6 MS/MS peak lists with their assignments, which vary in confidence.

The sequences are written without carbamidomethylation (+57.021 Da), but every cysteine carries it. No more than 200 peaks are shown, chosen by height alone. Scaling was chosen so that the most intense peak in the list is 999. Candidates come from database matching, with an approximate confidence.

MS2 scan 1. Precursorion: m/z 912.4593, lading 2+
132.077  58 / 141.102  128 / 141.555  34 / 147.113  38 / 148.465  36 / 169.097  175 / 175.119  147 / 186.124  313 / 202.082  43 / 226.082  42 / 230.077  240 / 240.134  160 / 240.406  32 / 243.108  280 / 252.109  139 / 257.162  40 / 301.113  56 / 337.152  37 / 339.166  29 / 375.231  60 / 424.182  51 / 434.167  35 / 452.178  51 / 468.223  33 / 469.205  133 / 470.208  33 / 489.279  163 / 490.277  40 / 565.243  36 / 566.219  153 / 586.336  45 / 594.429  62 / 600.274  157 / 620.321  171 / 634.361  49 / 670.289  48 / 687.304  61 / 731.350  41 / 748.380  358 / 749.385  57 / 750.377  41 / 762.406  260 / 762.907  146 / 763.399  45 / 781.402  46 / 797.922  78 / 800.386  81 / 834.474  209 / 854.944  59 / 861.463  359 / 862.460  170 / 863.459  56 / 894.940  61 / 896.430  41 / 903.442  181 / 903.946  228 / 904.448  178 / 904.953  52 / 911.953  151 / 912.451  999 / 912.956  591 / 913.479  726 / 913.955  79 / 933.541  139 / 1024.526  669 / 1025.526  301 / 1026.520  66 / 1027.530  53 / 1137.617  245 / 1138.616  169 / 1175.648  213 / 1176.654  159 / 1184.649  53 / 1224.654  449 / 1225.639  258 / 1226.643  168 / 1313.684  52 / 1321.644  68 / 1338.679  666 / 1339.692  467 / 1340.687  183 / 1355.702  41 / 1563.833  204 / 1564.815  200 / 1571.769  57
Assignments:
y1	175.12
y3	375.23
y4	489.28
y5	620.32
y6	748.38
y7	861.46
y8	1024.53
y9	1137.62
y10	1224.65
y11	1338.68
b5	600.27
b6	687.30
b7	800.39
y6-17	731.35
y11-17	1321.64
b4-18	468.22
b4-17	469.21
b6-17	670.29
precursor-18^2	903.44
precursor-17^2	903.95
internal-NS	202.08
b4-17 iso1	470.21
y6 iso1	749.39
y7 iso1	862.46
y7 iso2	863.46
precursor-17^2 iso1	904.45
precursor-17^2 iso2	904.95
y8 iso1	1025.53
y9 iso1	1138.62
y11 iso1	1339.69
y11 iso2	1340.69
Ranking: {"[+43.0058]-ENAKNSLYLQMNSLR": "90%", "ENAK[+43.0058]NSLYLQMNSLR": "5%"}
Localization is not certain.

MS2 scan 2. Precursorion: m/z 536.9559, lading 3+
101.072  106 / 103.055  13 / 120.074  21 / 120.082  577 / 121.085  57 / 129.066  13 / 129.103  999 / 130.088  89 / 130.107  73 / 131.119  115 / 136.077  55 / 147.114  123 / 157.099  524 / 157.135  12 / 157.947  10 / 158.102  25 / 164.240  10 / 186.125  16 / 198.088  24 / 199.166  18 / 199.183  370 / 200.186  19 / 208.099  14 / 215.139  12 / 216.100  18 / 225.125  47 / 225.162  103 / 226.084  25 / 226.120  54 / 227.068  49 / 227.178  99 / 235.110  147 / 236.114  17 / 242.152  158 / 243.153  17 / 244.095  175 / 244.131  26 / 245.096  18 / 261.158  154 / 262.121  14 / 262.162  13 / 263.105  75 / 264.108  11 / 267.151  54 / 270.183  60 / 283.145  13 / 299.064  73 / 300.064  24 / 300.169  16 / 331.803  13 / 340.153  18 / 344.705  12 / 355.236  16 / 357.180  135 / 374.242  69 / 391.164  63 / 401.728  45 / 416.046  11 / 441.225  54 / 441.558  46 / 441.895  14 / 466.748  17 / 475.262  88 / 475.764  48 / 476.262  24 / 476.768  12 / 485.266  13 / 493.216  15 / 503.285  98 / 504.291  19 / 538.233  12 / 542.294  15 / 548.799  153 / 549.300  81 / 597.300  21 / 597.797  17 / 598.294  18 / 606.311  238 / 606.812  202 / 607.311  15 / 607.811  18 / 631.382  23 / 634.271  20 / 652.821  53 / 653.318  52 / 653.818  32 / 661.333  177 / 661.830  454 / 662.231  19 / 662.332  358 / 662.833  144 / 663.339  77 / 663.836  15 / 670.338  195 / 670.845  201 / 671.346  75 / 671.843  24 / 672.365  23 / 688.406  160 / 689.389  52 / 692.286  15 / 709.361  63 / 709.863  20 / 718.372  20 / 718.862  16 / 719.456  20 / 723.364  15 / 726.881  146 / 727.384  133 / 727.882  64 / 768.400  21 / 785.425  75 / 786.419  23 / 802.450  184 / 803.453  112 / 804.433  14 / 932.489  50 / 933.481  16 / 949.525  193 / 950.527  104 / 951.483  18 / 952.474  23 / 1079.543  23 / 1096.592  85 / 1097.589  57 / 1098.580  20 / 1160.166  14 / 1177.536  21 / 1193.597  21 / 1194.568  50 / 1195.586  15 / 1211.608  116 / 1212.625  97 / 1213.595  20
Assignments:
y1	147.11
y2	261.16
y3	374.24
y4	503.29
y5	631.38
y6	688.41
y6^2	344.71
y7	802.45
y7^2	401.73
y8	949.53
y8^2	475.26
y9	1096.59
y9^2	548.80
y10	1211.61
y10^2	606.31
y11^2	670.34
y12^2	726.88
b1	157.10
b2	270.18
y1-17	130.09
y2-17	244.13
y7-17	785.43
y8-17	932.49
y8-17^2	466.75
y10-18	1193.60
y10-18^2	597.30
y11-18^2	661.33
y11-17^2	661.83
y12-17^2	718.37
b12-17^2	723.36
a1	129.10
internal-GK	186.13
internal-QD-28	216.10
internal-DF-28	235.11
internal-LQ	242.15
internal-QD	244.10
internal-FN	262.12
internal-DF	263.11
internal-NGK	300.17
internal-LQD	357.18
internal-QDF	391.16
internal-QDFF	538.23
immonium Q	101.07
immonium F	120.08
immonium F iso1	121.09
a1 iso1	130.11
b1 iso1	158.10
internal-DF-28 iso1	236.11
internal-LQ iso1	243.15
internal-QD iso1	245.10
y2 iso1	262.16
internal-DF iso1	264.11
y8^2 iso1	475.76
y8^2 iso2	476.26
y8^2 iso3	476.77
y4 iso1	504.29
y9^2 iso1	549.30
y10-18^2 iso1	597.80
y10-18^2 iso2	598.29
y10^2 iso1	606.81
y10^2 iso2	607.31
y10^2 iso3	607.81
y11-17^2 iso1	662.33
y11-17^2 iso2	662.83
y11-17^2 iso3	663.34
y11^2 iso1	670.85
y11^2 iso2	671.35
y11^2 iso3	671.84
y12^2 iso1	727.38
y12^2 iso2	727.88
y7 iso1	803.45
y8 iso1	950.53
y9 iso1	1097.59
Ranking: {"[+43.0058]-LLQDFFNGKELNK": "99%"}

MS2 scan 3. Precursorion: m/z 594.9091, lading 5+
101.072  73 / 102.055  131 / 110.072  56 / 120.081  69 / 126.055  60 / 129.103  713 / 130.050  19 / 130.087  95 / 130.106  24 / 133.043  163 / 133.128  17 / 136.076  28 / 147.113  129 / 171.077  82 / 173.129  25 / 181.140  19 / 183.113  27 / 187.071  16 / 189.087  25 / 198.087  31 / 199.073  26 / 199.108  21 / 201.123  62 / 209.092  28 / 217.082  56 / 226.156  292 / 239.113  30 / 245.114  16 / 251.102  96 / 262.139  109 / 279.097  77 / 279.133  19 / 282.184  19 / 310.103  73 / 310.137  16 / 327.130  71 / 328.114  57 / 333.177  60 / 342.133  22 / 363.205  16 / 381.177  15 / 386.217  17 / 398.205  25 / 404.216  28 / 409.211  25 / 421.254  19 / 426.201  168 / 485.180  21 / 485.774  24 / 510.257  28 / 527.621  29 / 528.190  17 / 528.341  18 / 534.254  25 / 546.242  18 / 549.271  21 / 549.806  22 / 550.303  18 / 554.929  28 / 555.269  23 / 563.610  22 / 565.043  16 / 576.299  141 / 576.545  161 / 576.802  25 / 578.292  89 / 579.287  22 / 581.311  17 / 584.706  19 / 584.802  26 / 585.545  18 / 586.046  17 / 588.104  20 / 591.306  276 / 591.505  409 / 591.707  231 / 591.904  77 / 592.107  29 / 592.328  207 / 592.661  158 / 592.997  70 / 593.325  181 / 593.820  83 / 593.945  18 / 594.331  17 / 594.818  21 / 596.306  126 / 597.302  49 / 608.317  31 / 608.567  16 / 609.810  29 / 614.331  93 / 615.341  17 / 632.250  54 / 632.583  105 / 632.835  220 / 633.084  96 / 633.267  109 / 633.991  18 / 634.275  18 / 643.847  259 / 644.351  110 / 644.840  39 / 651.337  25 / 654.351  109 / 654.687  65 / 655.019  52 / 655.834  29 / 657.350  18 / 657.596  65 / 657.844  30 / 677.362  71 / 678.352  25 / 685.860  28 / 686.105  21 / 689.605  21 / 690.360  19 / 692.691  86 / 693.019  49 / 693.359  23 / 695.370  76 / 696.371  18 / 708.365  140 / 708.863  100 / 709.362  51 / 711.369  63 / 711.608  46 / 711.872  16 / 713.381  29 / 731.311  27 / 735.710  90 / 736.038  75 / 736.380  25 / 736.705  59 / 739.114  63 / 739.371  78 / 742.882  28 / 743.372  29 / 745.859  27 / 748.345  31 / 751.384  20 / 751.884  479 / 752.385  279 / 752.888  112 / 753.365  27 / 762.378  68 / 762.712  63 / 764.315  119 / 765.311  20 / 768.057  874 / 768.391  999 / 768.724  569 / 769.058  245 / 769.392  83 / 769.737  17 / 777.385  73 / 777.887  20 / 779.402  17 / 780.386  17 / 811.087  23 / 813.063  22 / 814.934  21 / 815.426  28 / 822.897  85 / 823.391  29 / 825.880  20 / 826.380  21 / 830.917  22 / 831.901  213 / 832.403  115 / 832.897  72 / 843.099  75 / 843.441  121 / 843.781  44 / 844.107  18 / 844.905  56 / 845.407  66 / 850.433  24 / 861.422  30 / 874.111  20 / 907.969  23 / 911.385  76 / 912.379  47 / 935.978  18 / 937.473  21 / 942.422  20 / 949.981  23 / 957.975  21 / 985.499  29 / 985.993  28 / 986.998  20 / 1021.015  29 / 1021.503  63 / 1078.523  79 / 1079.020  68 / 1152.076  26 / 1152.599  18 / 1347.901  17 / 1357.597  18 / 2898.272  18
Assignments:
y1	147.11
y2	262.14
y3	333.18
y4	404.22
y13^3	527.62
y15^3	592.33
y17^3	654.35
y18^3	692.69
y19^3	735.71
y20^3	768.06
y22^3	843.10
b10^2	534.25
y1-18	129.10
y1-17	130.09
y2-17	245.11
b2-18	198.09
b2-17	199.07
b3-18	327.13
b3-17	328.11
b4-18	426.20
b6-18	651.34
a1	101.07
precursor-18^5	591.31
precursor-17^5	591.51
internal-GEPP	381.18
internal-PEDGE	528.19
immonium E	102.06
immonium H	110.07
immonium F	120.08
y1-18 iso1	130.11
precursor-17^5 iso1	591.71
precursor-17^5 iso2	591.90
precursor-17^5 iso3	592.11
y15^3 iso1	592.66
y15^3 iso2	593.00
y17^3 iso1	654.69
y17^3 iso2	655.02
y18^3 iso1	693.02
y18^3 iso2	693.36
y19^3 iso1	736.04
y20^3 iso1	768.39
y20^3 iso2	768.72
y20^3 iso3	769.06
y22^3 iso1	843.44
y22^3 iso2	843.78
Ranking: {"QSEVPKPEDGEPPRRHEQFIPIAADK": "90%"}

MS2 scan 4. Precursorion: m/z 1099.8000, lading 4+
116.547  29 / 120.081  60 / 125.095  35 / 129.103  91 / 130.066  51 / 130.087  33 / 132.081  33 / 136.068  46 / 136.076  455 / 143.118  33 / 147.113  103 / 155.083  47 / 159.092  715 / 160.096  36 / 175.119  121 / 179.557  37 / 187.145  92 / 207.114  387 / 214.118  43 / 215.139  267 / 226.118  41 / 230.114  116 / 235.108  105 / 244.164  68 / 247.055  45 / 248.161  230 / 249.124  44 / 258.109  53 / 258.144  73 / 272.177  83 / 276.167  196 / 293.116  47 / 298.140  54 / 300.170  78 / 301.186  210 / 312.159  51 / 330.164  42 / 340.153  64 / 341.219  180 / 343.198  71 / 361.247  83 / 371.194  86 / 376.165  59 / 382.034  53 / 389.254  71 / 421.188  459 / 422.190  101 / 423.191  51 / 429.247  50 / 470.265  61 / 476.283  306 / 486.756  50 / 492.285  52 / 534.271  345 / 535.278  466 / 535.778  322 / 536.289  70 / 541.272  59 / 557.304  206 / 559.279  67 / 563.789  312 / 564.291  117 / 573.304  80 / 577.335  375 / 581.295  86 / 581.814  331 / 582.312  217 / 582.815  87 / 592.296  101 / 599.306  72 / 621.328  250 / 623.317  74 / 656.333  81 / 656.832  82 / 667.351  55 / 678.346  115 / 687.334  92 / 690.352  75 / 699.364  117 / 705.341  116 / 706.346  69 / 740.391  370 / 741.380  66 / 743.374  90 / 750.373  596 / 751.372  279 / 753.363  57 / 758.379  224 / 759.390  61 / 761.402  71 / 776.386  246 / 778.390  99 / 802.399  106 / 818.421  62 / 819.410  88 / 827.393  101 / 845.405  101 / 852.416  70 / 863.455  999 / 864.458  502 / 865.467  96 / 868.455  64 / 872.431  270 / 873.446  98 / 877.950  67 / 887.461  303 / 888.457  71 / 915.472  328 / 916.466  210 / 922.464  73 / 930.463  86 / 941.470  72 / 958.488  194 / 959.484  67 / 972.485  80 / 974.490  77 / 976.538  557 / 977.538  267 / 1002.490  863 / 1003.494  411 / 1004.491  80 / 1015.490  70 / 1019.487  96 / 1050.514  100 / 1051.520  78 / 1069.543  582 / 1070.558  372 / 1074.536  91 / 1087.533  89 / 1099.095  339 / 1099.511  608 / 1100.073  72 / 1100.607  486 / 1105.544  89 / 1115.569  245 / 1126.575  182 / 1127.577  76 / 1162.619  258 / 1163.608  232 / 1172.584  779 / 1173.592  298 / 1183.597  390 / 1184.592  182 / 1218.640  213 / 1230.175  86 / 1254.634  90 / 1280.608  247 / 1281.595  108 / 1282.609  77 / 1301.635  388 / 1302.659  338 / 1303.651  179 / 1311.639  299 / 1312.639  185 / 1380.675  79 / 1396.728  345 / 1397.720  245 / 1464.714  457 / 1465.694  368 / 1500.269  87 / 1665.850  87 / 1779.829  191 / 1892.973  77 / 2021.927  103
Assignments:
y1	175.12
y2	276.17
y3	389.25
y4	476.28
y5	577.34
y6	740.39
y8	1002.49
y9	1115.57
y10	1172.58
y11	1301.64
y12	1464.71
y15	1779.83
b7	887.46
b6-17	741.38
b6-17^2	371.19
internal-SIE	330.16
immonium F	120.08
immonium Y	136.08
b7 iso1	888.46
y8 iso1	1003.49
y8 iso2	1004.49
y10 iso1	1173.59
Ranking: {"RLRTACERAKRTLSSSTQASIEIDSLYEGIDFYTSITR via the M+1 peak": "65%", "RLRTACERAKRTLSSSTQ[+0.9840]ASIEIDSLYEGIDFYTSITR": "20%"}
The 1 Da shift has two readings: isotope or deamidation.

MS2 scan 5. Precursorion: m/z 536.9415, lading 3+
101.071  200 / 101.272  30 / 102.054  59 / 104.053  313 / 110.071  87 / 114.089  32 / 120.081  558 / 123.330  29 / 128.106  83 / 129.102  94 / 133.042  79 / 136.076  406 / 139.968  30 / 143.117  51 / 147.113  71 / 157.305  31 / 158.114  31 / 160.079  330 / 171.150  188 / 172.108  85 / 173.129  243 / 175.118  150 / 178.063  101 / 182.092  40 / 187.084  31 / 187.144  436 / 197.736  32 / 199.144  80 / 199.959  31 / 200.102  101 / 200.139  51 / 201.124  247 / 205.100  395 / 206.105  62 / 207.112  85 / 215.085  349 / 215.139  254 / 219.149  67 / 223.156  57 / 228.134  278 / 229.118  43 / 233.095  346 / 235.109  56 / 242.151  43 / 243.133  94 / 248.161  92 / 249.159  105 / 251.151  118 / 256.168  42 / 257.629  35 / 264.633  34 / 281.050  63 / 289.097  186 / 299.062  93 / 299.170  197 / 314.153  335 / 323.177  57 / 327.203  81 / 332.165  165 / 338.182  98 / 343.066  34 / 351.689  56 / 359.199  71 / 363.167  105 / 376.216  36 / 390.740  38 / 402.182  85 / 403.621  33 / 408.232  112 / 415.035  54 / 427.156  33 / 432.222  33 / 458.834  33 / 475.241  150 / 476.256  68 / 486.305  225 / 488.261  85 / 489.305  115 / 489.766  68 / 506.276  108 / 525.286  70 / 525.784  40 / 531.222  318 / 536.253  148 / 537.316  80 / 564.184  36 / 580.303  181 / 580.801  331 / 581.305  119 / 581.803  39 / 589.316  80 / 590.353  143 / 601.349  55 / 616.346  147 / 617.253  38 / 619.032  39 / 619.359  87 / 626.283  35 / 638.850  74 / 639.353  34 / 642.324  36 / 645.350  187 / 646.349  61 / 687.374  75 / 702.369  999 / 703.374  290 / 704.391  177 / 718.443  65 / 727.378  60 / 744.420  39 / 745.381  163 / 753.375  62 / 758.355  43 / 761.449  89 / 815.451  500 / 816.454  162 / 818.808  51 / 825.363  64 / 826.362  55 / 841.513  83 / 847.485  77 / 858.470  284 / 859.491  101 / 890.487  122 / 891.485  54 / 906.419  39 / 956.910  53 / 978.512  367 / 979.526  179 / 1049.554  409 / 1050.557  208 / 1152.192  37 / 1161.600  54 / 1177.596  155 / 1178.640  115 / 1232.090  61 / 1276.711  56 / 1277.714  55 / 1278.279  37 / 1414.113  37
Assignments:
y1	175.12
y2	338.18
y3	475.24
y5	645.35
y5^2	323.18
y6	702.37
y6^2	351.69
y7	815.45
y7^2	408.23
y8	978.51
y8^2	489.77
y9	1049.55
y9^2	525.29
y10	1177.60
y10^2	589.32
y11^2	638.85
b2	233.10
b3	332.17
y10-17^2	580.80
b2-18	215.09
b3-18	314.15
a2	205.10
internal-VV-28	171.15
internal-QA-28	172.11
internal-TV-28	173.13
internal-VV	199.14
internal-QA	200.10
internal-VQ-28	200.14
internal-TV	201.12
internal-AY-28	207.11
internal-IH-28	223.16
internal-VQ	228.13
internal-AY	235.11
internal-IH	251.15
internal-VQA	299.17
internal-VVQ	327.20
internal-QAY	363.17
immonium Q	101.07
immonium M	104.05
immonium H	110.07
immonium Y	136.08
a2 iso1	206.11
y9^2 iso1	525.78
y10-17^2 iso1	581.31
y10-17^2 iso2	581.80
y11^2 iso1	639.35
y5 iso1	646.35
y6 iso1	703.37
y7 iso1	816.45
y9 iso1	1050.56
Ranking: {"MTVVQAYIGGIHYR via the M+1 peak": "85%"}

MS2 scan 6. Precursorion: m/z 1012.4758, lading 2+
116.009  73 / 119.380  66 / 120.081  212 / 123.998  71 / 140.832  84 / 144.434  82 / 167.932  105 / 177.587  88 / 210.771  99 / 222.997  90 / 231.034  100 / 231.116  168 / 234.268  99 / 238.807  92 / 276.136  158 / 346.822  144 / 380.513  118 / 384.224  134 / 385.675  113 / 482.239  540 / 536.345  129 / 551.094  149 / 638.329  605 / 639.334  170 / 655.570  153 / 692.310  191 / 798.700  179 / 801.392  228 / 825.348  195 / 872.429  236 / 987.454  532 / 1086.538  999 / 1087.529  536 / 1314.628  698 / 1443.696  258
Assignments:
y4	482.24
y6	638.33
y7	801.39
y8	872.43
y9	987.45
y10	1086.54
y12	1314.63
b7	825.35
b2-18	231.12
b6-18	692.31
internal-FQ	276.14
immonium F	120.08
y6 iso1	639.33
Ranking: {"FTEGFQN[+0.9840]IVDAYGVGSYR": "90%"}

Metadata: The specimen is from Homo sapiens. Protein cleavage by trypsin. Frag. method: HCD.